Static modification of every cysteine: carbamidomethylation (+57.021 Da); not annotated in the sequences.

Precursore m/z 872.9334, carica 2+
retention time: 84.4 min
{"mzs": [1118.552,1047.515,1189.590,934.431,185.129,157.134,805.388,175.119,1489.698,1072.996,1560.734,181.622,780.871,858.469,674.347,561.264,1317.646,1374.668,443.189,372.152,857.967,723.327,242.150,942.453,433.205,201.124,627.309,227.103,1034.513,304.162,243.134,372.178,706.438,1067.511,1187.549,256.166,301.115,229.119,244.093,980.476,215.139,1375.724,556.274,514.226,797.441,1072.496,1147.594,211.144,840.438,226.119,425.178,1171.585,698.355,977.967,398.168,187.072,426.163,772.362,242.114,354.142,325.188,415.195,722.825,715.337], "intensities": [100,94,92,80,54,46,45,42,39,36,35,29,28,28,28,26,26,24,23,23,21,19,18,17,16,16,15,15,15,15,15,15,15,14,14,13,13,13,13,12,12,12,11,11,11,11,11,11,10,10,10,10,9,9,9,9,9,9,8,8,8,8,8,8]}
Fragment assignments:
175.119 → y1
304.162 → y2
433.205 → y3
561.264 → y4
674.347 → y5
805.388 → y6
934.431 → y7
1047.515 → y8
1118.552 → y9
1189.590 → y10
1317.646 → y11
1374.668 → y12
1489.698 → y13
1560.734 → y14
780.871 → y14^2+
185.129 → b2
256.166 → b3
556.274 → b6
627.309 → b7
415.195 → y3-H2O
1171.585 → y10-H2O
772.362 → y14-NH3^2+
157.134 → a2
187.072 → int(AN[Deamidated])
215.139 → int(LE-CO)
242.150 → int(LQ)
243.134 → int(LE)
244.093 → int(AN[Deamidated]G)
301.115 → int(N[Deamidated]GQ)
372.152 → int(AN[Deamidated]GQ)
Proposed peptide: AIAN[Deamidated]GQAALEMLQEER 0.99
Elemental formula: C72H121N21O27S; Bonds covered: 14 of 15; Precursor neutral mass: 1743.852 Da

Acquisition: The biological source of the sample is Cricetulus griseus. Experimental condition: strain: CHO-K1GS (non-antibody producing); material: cell pellet; medium: CD FortiCHO with 4 mM L-glutamine; treatment: cycloheximide before harvest; dose: 100 µg/ml for 5 min; time: 96 h (exponential phase). Enzyme: trypsin. Acquisition details: instrument Orbitrap Eclipse, fragmentation HCD.